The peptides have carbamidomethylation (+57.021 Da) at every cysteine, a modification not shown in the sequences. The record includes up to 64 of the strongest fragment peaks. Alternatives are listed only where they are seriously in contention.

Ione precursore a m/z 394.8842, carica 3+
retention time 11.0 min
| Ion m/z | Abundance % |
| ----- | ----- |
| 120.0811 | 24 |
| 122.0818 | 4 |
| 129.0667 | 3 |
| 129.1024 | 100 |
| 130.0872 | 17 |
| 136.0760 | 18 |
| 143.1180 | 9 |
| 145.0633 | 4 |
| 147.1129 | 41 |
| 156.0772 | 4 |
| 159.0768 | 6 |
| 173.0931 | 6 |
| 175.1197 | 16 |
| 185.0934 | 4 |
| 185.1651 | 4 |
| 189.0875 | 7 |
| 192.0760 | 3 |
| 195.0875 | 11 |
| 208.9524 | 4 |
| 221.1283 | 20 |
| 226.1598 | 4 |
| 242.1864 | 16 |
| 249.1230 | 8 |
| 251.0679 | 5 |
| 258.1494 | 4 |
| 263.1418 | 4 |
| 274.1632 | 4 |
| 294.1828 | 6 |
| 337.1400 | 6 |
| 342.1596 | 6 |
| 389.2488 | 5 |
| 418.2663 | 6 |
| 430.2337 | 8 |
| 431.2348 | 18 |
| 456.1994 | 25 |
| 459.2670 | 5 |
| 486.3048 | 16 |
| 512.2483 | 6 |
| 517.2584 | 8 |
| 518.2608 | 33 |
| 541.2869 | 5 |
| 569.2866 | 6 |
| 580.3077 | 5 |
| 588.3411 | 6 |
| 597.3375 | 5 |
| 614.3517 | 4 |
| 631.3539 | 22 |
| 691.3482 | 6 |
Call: GHFNIQPNKK [secure]
Modifications: none
Precursor error: +0.2 ppm
Protein: NADH-cytochrome b5 reductase 1 (CYB5R1, Q9UHQ9)
Residues whose order the peaks leave open: G1-H2, N8-K9
Peak labels:
y1+	147.1129
y3+	389.2488
y4+	486.3048
y5+	614.3517
b2+	195.0875
b3+	342.1596
b4+	456.1994
b5+	569.2866
y1-H2O+	129.1024
y1-NH3+	130.0872
y5-NH3+	597.3375
a5+	541.2869
immonium F	120.0811

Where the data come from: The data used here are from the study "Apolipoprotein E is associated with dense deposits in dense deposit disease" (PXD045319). Sample species: Homo sapiens. Recorded for this sample: material: laser-microdissected glomeruli (FFPE kidney biopsy). The enzyme used for digestion was trypsin.